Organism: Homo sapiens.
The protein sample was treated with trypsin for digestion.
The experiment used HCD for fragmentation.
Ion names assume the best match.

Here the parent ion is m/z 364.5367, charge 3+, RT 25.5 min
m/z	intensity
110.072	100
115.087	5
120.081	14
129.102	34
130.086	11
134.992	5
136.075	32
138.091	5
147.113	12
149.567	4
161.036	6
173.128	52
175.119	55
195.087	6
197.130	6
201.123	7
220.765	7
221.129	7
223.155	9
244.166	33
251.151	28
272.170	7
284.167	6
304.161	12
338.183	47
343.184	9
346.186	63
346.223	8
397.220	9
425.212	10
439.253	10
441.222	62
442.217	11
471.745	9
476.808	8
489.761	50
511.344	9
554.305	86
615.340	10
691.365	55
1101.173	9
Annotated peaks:
175.12,y1
304.16,y2
441.22,y3
554.31,y4
691.37,y5
346.19,y5(2+)
489.76,y8(2+)
201.12,b2
173.13,a2
223.16,internal LH-CO
251.15,internal LH
338.18,internal SLH
425.21,internal SSLH
110.07,Imm-H
Best candidate: LSSLHLHER (prob. 0.99)
Chemical formula: C47H78N16O14
Theoretical neutral mass: 1090.5883 Da
Error: -0.1 ppm
Matched intensity: 68%
Backbone bonds with an ion: 7 of 8
Order taken from the database: S3-L4